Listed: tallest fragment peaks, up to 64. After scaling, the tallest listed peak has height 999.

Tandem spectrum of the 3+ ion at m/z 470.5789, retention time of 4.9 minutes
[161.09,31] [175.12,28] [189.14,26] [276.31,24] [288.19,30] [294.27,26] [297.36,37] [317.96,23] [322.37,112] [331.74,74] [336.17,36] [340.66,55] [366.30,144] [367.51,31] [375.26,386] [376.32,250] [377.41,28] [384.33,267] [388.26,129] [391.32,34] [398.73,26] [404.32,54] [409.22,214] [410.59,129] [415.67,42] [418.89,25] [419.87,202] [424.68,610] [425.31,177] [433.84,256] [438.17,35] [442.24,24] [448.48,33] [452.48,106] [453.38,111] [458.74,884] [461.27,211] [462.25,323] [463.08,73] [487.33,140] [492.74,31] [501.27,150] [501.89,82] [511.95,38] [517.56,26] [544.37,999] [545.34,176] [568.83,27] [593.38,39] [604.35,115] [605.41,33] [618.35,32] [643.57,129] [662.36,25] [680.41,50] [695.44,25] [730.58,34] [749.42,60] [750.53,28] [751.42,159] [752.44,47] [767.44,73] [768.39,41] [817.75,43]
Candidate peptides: {"RHDPSSSVGVNVR": "99%"}
Modified residues: none
Chemical formula: C57H96N22O20
Share of listed intensity explained: 55%
Backbone bonds with an ion: 10 of 12
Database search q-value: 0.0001
Source protein: Uncharacterized protein (Tb04.1D20.370, Q57Y20)
Location: 613-625
Taxon: Trypanosoma brucei
Explained peaks: y1 = 175.12, b2 = 294.27, y6 2+ = 322.37, b6 2+ = 340.66, b7-H2O 2+ = 375.26, b7 2+ = 384.33, y3 = 388.26, b3 or y8 2+ = 409.22, b8-H2O 2+ = 424.68, b8 2+ = 433.84, b9 2+ = 462.25, y4 = 487.33, y10 2+ = 501.27, b10 2+ = 511.95, y5 = 544.37, y5 13C = 545.34, b11 2+ = 568.83, b5 = 593.38, y6 = 643.57, b6-H2O = 662.36, b6 = 680.41, y7 = 730.58, b7 = 767.44, b7 13C = 768.39

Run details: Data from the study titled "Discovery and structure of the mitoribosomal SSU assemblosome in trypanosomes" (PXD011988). Origin (species): Trypanosoma brucei brucei TREU927. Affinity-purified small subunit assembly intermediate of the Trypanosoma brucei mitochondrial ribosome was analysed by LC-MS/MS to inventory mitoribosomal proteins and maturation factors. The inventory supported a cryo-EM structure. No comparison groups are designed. The peptides come from proteins digested with trypsin. Mass spectrometer: LTQ Orbitrap Elite. The fragment scans are low resolution (about ±0.5 m/z).